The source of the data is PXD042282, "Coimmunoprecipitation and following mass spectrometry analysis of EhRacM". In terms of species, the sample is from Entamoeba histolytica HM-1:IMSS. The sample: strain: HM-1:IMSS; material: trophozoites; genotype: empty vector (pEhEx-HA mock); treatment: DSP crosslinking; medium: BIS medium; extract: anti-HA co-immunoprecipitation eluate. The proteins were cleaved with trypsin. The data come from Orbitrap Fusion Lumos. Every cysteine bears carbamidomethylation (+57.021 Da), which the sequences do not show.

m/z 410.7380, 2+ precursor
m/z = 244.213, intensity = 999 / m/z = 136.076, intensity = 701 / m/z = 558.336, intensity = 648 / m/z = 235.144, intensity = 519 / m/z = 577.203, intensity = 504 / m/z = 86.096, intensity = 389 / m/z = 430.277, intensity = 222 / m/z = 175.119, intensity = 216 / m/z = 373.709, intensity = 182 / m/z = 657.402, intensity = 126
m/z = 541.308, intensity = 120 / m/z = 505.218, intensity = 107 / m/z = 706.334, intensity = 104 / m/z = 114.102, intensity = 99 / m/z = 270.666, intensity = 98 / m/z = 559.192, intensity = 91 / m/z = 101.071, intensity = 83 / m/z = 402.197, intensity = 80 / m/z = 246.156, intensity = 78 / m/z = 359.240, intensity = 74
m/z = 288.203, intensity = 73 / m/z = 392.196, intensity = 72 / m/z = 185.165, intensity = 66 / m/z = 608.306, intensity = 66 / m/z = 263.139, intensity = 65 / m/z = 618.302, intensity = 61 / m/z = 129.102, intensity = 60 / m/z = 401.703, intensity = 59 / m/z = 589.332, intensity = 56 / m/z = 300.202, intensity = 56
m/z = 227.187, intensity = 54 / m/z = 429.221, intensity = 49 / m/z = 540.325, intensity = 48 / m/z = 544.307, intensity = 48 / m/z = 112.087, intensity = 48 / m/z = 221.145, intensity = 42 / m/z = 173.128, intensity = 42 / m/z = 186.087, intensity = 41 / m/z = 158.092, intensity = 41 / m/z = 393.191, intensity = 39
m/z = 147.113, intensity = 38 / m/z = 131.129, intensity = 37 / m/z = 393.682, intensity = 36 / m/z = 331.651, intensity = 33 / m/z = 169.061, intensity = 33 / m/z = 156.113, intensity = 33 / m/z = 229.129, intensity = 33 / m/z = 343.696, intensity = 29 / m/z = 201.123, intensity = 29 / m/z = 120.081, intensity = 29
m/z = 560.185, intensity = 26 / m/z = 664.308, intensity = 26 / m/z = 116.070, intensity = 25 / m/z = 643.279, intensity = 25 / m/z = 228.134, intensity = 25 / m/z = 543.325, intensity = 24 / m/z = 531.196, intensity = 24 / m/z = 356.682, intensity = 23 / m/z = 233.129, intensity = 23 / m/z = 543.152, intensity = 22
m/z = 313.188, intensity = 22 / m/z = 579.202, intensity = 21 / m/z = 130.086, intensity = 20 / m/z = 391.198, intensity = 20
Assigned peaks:
- y_1, 175.119
- y_2, 246.156
- y_3, 359.240
- y_4, 430.277
- y_5, 558.336
- y_6, 657.402
- b_2, 263.139
- b_3, 391.198
- y_1-NH3, 158.092
- y_2-NH3, 229.129
- y_5-NH3, 541.308
- a_2, 235.144
- internal VQ, 228.134
- internal QAI, 313.188
- imm L/I, 86.096
- imm Q, 101.071
- imm R-NH3, 112.087
- imm Y, 136.076
Ranked matches:
  YVQAIAR - 0.99
Modified residues: none; Formula: C37H61N11O10; Monoisotopic mass: 819.4603 Da; Mass error: +1.4 ppm; Explained intensity: 48%; Bonds covered: 6 of 6; Protein match: Histidine acid phosphatase family protein (EHI_039860, C4MA90); Measured neutral mass: 819.461 Da